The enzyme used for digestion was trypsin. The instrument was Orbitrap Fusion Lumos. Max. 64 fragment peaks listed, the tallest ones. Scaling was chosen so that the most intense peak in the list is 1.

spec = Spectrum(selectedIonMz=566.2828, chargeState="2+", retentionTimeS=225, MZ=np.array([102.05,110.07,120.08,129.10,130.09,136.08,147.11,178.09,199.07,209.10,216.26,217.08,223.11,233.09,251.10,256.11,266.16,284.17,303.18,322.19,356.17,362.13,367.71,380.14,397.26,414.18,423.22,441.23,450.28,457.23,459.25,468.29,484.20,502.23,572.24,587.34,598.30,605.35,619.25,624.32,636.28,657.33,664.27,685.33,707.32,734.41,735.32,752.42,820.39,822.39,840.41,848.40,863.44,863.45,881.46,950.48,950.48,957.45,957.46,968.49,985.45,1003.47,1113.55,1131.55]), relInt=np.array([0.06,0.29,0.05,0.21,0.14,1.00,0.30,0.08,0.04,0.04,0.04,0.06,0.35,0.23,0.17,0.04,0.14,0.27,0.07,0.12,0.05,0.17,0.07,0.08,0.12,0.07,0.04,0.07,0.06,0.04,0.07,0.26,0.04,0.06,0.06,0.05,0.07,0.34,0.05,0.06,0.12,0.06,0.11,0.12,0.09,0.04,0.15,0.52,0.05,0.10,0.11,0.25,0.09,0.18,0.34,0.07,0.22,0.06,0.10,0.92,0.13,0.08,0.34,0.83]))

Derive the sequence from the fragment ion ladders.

The uncharged mass of the precursor at m/z 566.2828 (2+) is 1130.551 Da.

y ions read from the C-terminal end; the starting point is water plus a proton (19.018):
y1 147.11: +128.09 = K
y2 284.17: +137.06 = H
y3 397.26: +113.09 = L/I
y4 468.29: +71.03 = A
y5 605.35: +137.06 = H
y6 752.42: +147.07 = F
y7 881.46: +129.04 = E
y8 968.49: +87.03 = S
MH+ minus the last y ion: 163.07 = Y

b series read N-terminus first; origin at a proton (1.007):
b2 251.10: +250.09 = possibly S + Y
b3 380.14: +129.04 = E
b5 664.27: +284.13 = possibly F + H
b6 735.32: +71.05 = A
b7 848.40: +113.08 = L/I
b8 985.45: +137.05 = H
Remainder from the last b ion to MH+ minus water: 128.10 = K

The peptide comes out as YSEFHALHK, calculated mass 1130.551 Da. The masses do not tell L from I, so that choice is not read from the ladders.

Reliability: 0.99
Assigned peaks: 102.05 [imm(E)], 110.07 [imm(H)], 120.08 [imm(F)], 129.10 [y1-H2O], 130.09 [y1-NH3], 136.08 [imm(Y)], 147.11 [y1], 199.07 [int. SE-H2O], 209.10 [int. HA], 217.08 [int. SE], 223.11 [a2], 233.09 [b2-H2O], 251.10 [b2], 266.16 [y2-H2O], 284.17 [y2], 303.18 [y5^2+], 322.19 [int. HAL], 356.17 [int. FHA], 362.13 [b3-H2O], 380.14 [b3], 397.26 [y3], 414.18 [int. EFH], 441.23 [y7^2+], 450.28 [y4-H2O], 459.25 [int. HALH], 468.29 [y4], 605.35 [y5], 636.28 [a5], 664.27 [b5], 735.32 [b6], 752.42 [y6], 820.39 [a7], 848.40 [b7], 863.45 [y7-H2O], 881.46 [y7], 950.48 [y8-H2O], 957.45 [a8], 968.49 [y8], 985.45 [b8]